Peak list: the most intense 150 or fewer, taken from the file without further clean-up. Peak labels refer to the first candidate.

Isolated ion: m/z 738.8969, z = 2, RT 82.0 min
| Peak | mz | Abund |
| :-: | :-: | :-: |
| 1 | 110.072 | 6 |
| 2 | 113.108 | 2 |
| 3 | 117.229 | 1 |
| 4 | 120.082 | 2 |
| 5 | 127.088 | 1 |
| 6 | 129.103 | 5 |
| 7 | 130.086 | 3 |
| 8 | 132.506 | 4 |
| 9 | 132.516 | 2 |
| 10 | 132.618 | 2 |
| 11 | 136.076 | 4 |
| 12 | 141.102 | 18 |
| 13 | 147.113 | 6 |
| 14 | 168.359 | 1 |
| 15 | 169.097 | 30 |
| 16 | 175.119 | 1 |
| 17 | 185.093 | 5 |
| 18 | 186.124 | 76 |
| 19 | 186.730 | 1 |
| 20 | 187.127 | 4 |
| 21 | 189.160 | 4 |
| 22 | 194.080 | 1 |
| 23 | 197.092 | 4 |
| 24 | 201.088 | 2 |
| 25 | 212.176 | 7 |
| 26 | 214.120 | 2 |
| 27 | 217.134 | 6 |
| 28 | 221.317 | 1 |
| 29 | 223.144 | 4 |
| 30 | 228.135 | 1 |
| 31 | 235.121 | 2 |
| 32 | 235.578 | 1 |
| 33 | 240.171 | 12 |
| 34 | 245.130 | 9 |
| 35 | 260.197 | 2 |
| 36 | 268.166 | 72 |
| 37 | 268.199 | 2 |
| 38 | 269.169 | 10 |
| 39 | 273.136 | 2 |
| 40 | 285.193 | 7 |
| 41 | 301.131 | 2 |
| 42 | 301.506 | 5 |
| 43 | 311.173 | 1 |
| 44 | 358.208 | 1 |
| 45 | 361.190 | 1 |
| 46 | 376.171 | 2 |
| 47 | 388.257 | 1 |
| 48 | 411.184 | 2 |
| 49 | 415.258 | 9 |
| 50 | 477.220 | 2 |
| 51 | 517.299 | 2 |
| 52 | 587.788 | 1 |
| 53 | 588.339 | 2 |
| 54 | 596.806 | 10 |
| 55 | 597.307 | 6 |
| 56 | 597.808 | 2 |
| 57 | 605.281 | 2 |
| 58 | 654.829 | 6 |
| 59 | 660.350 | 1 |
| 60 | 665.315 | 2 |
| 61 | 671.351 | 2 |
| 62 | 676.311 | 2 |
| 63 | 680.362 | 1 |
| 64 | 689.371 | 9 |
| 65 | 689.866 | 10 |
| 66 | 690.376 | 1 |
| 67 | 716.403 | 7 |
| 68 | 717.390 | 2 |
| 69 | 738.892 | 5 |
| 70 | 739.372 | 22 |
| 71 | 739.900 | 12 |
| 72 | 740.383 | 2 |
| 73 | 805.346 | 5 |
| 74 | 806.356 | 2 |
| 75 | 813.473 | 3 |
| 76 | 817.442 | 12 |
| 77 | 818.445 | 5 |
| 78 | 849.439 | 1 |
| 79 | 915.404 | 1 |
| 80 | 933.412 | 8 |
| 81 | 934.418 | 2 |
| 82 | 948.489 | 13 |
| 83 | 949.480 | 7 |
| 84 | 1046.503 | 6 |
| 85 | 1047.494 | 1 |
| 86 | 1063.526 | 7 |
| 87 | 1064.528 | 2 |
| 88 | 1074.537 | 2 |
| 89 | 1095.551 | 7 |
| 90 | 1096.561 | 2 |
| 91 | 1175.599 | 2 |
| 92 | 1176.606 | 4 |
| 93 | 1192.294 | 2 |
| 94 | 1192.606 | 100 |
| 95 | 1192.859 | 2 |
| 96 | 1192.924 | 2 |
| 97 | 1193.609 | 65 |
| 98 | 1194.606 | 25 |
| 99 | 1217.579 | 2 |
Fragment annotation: 147.11 -> y1 +K, 260.20 -> y2 +I, 388.26 -> y3 +Q, 517.30 -> y4 +E, 588.34 -> y5 +A, 716.40 -> y7 +GA, 817.44 -> y8 +T, 948.49 -> y9 +M, 1095.55 -> y10 +F, 1192.61 -> y11 +P, 596.81 -> y11++, 689.37 -> y12++ +K(cam), 285.19 -> b2 +VK(cam), 660.35 -> b5 +PFM, 129.10 -> y1-H2O, 130.09 -> y1-NH3, 680.36 -> y12-H2O++, 268.17 -> b2-NH3, 201.09 -> internal AE, 217.13 -> internal PF-CO, 245.13 -> internal PF, 376.17 -> internal PFM, 477.22 -> internal PFMT, 605.28 -> internal PFMTGA, 120.08 -> Imm-F, 269.17 -> b2-NH3 M+1, 597.31 -> y11++ M+1, 597.81 -> y11++ M+2, 818.45 -> y8 M+1, 1096.56 -> y10 M+1, 1193.61 -> y11 M+1, 1194.61 -> y11 M+2
Assignment: VK(cam)PFMTGAAEQIK (leaning, 75%)
Neutral mass: 1475.779 Da

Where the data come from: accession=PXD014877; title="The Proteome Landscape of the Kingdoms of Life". Automated in-StageTip (PreOmics iST) lysis, reduction and alkylation at 95 °C, trypsin/LysC digestion; eukaryotic peptides fractionated into 8 high-pH reversed-phase fractions; nanoLC on uPAC micropillar columns, label-free DDA on Q Exactive HF-X. Conditions of this sample: organism: Gallus gallus; fraction: high-pH fraction 7. The sample was digested using trypsin. Dissociation method: HCD.